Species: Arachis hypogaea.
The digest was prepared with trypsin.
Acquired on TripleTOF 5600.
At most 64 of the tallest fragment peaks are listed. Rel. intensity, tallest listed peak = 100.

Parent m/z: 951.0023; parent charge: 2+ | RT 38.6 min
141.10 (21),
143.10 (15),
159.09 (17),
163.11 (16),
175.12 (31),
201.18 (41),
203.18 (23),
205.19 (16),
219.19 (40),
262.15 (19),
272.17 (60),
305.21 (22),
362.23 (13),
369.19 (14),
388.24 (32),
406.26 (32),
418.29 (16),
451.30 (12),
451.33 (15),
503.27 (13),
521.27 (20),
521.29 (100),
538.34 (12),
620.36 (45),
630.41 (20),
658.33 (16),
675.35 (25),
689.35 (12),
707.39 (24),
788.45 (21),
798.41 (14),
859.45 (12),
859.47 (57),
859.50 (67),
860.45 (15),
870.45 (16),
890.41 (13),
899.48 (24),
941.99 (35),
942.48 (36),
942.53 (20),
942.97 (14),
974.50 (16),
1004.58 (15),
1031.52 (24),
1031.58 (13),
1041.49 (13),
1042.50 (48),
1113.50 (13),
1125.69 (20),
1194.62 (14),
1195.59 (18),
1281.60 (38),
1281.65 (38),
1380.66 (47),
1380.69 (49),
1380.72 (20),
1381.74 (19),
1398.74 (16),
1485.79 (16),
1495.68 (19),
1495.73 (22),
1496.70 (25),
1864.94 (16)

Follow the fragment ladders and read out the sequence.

The neutral mass is 1899.990 Da for the 2+ precursor at m/z 951.0023.

The y-ion series, read from the C-terminus, with a start of 19.018 (water plus a proton):
y1 175.12: +156.10 = R
y2 262.15: +87.03 = S
y 675.35: +413.20 = an unassigned stretch
y 788.45: +113.10 = L/I
y 974.50: +186.05 = possibly A + D, or E + G
y 1031.52: +57.02 = G
y 1281.60: +250.08 = possibly S + Y
Going from the last y ion to the whole peptide (MH+): 619.40 = an unassigned stretch

Reading from the N-terminal end, the b series starts at a proton (1.007):
b1 406.26: +405.25 = T with the terminal +304.21
b2 521.29: +115.03 = D
b3 620.36: +99.07 = V
b4 707.39: +87.03 = S
b5 870.45: +163.06 = Y
b7 1042.50: +172.05 = possibly D + G

b 1042.50 plus y 974.50 differs from the neutral mass plus two protons by 115.00 = D
b 1042.50 plus y 788.45 differs from the neutral mass plus two protons by 71.05 = A

Sequence with mass gaps: [iTRAQ8plex]-TDVSYGDAL(413.20 Da)SR. L stands for leucine or isoleucine, which have the same mass.

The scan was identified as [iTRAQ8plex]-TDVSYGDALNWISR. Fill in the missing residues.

413.20: NWI, 413.206 by calculation
Its calculated mass is 1899.963 Da, and the precursor gives 1899.990.

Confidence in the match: very high, 99%
Explained peaks: 159.09: imm(W); 175.12: y1; 262.15: y2; 305.21: cleaved tag; 406.26: b1; 503.27: b2-18; 521.29: b2; 620.36: b3; 658.33: y5-17; 675.35: y5; 707.39: b4; 788.45: y6; 859.47: y7; 870.45: b5; 941.99: precursor-18^2+; 942.48: precursor-17^2+; 974.50: y8; 1031.52: y9; 1042.50: b7; 1281.60: y11; 1380.69: y12; 1495.73: y13